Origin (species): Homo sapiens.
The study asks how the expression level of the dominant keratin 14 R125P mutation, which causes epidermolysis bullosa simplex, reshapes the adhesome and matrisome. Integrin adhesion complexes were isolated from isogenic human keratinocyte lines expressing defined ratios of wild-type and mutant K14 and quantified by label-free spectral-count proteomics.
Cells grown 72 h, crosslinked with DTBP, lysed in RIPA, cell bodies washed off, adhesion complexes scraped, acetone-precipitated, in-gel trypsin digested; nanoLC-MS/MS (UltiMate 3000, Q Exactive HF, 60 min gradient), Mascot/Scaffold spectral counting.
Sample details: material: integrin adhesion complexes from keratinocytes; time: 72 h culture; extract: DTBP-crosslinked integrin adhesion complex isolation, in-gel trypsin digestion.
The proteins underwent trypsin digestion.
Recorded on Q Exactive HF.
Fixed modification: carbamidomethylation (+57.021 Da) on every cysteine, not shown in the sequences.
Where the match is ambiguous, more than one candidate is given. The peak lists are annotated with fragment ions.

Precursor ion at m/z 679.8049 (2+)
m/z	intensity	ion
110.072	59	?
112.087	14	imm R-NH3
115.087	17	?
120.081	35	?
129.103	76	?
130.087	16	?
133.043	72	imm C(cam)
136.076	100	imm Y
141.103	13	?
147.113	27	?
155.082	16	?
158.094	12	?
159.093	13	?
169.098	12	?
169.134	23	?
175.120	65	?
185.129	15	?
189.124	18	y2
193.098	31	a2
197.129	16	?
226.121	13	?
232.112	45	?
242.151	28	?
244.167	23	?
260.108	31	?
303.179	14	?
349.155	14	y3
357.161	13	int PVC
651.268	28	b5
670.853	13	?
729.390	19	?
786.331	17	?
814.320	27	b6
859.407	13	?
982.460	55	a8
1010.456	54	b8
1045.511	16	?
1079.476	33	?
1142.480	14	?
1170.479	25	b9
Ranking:
1. GYCNRYPVCVA	medium